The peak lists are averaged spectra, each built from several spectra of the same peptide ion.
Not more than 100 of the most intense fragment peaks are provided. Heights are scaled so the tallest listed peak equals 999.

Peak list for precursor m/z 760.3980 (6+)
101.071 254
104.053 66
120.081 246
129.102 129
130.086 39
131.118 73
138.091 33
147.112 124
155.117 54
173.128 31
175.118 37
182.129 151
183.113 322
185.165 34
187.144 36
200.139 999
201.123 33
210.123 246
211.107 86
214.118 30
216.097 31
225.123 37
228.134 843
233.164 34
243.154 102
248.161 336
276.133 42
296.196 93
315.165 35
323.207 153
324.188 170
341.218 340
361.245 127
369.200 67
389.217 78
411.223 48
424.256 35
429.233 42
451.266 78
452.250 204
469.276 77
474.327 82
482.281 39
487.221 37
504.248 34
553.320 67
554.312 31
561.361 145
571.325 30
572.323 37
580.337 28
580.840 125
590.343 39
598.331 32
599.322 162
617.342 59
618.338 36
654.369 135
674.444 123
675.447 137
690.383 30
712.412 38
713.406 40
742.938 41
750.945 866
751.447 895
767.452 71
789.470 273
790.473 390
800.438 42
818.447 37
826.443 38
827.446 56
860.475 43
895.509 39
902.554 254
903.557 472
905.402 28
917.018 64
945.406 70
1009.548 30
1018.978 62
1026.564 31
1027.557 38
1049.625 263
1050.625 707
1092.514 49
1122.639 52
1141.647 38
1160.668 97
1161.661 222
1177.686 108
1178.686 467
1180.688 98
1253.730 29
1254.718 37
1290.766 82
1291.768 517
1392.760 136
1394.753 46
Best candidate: MDGNKQEAALGAGAAHSEALNFIVN[+0.9840]TILAQKPELSAQLTAIGHR [85%]; or MDGNKQEAALGAGAAHSEALN[+0.9840]FIVNTILAQKPELSAQLTAIGHR [5%]
Positional isomers that this scan does not fully resolve.
PTMs: deamidation on N25; Formula: C197H322N58O64S; Backbone bonds with an ion: 14 of 43; Protein match: Acetate kinase (ackA, P0A6A3); Location: 48-91; Protein's organism: Escherichia coli; Order not fixed by the main ion series: M1-A9, L10-A19, L20-N21, I23-I27, A29-K31, P32-A36, G42-H43
Identified fragments under the best match:
175.118 y1 +R
369.200 y3 +GH
482.281 y4 +I
553.320 y5 +A
654.369 y6 +T
767.452 y7 +L
895.509 y8 +Q
1392.760 y13
860.475 y16++ +AQK
917.018 y17++ +L
945.406 b9
905.402 b19++
1018.978 b21++ +LN
1092.514 b22++ +F
101.071 Q immonium
104.053 M immonium
120.081 F immonium

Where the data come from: The sample is from Escherichia coli. MS/MS fragmentation: HCD.